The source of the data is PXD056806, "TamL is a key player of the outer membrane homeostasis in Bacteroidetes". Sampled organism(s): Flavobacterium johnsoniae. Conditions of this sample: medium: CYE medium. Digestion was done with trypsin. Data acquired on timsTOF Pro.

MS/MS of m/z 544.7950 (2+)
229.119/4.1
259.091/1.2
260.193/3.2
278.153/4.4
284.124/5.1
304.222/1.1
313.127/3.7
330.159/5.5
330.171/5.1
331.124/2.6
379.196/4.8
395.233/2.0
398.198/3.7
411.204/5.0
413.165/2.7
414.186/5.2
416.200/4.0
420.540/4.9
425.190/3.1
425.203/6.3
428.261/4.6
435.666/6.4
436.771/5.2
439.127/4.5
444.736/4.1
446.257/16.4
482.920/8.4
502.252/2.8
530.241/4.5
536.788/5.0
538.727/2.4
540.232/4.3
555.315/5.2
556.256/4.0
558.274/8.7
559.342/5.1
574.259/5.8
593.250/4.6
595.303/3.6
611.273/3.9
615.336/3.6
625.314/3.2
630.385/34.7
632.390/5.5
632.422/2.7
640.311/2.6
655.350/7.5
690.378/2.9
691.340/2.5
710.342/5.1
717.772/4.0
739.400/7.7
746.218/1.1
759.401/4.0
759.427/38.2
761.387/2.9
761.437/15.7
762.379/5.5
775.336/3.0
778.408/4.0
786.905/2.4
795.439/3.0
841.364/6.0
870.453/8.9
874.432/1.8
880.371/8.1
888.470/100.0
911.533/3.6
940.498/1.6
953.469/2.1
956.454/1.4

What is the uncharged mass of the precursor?
Taking the proton mass 1.00728 off the m/z and then multiplying by 2 gives 1087.575 Da.

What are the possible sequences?
SLEEAIEGIK
Probability correct: 0.99

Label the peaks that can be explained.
{"internal EE": 259.091, "y2": 260.193, "b3": 330.171, "y8++": 444.736, "y4": 446.257, "a5": 502.252, "b5": 530.241, "y5": 559.342, "b6-H2O": 625.314, "y6": 630.385, "y7": 759.427, "y8-H2O": 870.453, "y8": 888.470}

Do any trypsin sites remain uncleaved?
The peptide contains none.

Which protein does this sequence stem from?
succinate dehydrogenase (SAMN05444388_104260, A0A1M5MQF8), residues 521 to 530 (not unique: other genes encoding it, 1).

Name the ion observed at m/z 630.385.
The ion observed at m/z 630.385 is y6. It represents the last 6 residues (AIEGIK), charge 1+.

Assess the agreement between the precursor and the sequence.
Error in ppm: -0.6 (calculated m/z 544.7953).